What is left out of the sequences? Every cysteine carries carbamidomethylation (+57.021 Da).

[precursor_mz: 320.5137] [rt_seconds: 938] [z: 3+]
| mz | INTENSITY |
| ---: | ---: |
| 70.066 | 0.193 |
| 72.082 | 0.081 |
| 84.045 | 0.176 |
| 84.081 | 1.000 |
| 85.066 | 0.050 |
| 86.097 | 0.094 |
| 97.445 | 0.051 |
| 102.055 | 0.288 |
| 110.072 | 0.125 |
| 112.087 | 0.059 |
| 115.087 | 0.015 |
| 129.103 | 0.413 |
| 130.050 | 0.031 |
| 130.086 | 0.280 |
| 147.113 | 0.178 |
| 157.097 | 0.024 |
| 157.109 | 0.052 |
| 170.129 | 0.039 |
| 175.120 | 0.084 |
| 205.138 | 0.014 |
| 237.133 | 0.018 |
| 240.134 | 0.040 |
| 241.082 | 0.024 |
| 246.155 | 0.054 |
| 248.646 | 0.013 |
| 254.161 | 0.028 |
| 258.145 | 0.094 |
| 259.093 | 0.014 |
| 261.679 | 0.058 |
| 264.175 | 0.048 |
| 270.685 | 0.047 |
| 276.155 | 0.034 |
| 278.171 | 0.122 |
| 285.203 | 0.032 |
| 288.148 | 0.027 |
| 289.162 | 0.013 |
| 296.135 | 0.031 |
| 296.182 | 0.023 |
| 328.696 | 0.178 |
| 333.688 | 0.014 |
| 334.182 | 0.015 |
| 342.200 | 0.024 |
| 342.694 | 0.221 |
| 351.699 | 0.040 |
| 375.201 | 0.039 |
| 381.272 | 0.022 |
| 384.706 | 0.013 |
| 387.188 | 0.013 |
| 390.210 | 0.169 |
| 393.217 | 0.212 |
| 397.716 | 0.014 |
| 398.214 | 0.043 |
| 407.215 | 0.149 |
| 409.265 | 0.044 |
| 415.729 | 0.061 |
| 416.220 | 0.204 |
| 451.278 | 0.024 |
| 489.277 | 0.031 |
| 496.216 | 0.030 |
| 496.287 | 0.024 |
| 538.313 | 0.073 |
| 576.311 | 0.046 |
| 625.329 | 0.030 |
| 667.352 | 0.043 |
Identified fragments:
Imm-E-H2O	84.045
Imm-K-NH3	84.081
Imm-L/I	86.097
Imm-E	102.055
Imm-R-NH3	112.087
y(1)-H2O	129.103
y(1)-NH3	130.086
y(1)	147.113
b(2)++	157.109
b(3)-NH3++	205.138
y(2)-H2O	258.145
y(2)	276.155
b(4)++	278.171
b(2)-NH3	296.182
b(5)-H2O++	333.688
b(5)-NH3++	334.182
b(5)++	342.694
y(3)-H2O	387.188
b(6)-H2O++	398.214
b(6)++	407.215
b(3)-NH3	409.265
b(4)-NH3	538.313
b(5)-NH3	667.352
Candidates: {"RRIEEEK": "tentative, 50%", "RRLEEEK": "tentative, 50%"}
Mass alone cannot separate the I and L versions.

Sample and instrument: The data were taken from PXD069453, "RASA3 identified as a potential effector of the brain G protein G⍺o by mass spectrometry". The sample was prepared from Mus musculus. Sample conditions: material: whole brain lysate immunoprecipitate; treatment: control IgG IP; extract: gel plug in-gel tryptic digest. Digest: trypsin. The peptide ions were fragmented by HCD; the mass spectrometer was Q Exactive Plus.